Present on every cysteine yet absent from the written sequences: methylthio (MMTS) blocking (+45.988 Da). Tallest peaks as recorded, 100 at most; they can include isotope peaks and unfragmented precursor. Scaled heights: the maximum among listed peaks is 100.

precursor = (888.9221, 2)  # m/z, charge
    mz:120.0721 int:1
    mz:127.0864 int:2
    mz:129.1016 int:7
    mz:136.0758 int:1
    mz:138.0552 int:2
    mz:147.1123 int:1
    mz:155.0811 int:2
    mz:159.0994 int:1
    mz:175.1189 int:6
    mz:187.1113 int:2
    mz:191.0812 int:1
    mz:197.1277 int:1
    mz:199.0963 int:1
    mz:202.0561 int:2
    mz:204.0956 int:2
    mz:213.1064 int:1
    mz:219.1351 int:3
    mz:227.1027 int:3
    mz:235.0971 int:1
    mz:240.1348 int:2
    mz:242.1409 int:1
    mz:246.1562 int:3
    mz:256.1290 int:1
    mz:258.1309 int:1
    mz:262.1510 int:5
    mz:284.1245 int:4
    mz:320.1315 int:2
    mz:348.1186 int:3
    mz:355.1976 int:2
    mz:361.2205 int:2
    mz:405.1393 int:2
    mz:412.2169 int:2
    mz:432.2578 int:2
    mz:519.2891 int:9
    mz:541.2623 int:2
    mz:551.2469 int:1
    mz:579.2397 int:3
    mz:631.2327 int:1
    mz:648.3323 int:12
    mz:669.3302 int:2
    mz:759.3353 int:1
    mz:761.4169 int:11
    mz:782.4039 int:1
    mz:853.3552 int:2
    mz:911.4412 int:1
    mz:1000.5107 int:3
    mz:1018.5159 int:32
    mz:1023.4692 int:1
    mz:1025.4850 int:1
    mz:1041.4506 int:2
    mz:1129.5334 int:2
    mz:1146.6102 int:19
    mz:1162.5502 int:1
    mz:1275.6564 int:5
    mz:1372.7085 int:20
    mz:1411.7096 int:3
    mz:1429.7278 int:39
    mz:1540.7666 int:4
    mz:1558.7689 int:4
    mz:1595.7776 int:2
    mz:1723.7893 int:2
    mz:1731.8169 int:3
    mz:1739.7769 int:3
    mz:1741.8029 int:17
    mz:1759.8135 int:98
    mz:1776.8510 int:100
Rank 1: W[Dioxidation]EGPEKEQIESAVSR
Confidence: 90%
Modifications: dioxidation on W1 | Calculated mass: 1775.8326 Da | Explained intensity: 62% | Backbone bonds with an ion: 13 of 14 | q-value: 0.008
Fragment assignments:
| m/z | ion |
|---|---|
| 175.1189 | y1 |
| 262.1510 | y2 |
| 361.2205 | y3 |
| 432.2578 | y4 |
| 519.2891 | y5 |
| 648.3323 | y6 |
| 761.4169 | y7 |
| 1018.5159 | y9 |
| 1146.6102 | y10 |
| 1275.6564 | y11 |
| 1372.7085 | y12 |
| 1429.7278 | y13 |
| 1558.7689 | y14 |
| 348.1186 | b2 |
| 405.1393 | b3 |
| 631.2327 | b5 |
| 759.3353 | b6 |
| 1000.5107 | y9-H2O |
| 1411.7096 | y13-H2O |
| 1540.7666 | y14-H2O |
| 191.0812 | a1 |
| 1776.8510 | precursor |
| 284.1245 | internal-EGP |
| 355.1976 | internal-PEK |
| 412.2169 | internal-GPEK |

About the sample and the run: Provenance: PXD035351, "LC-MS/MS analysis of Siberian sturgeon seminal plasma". Sampled organism(s): Acipenser baerii. Sample details: material: seminal plasma; treatment: LH-RH injection. The proteins underwent trypsin digestion. The mass spectrometer used for acquisition was Orbitrap Exploris 480.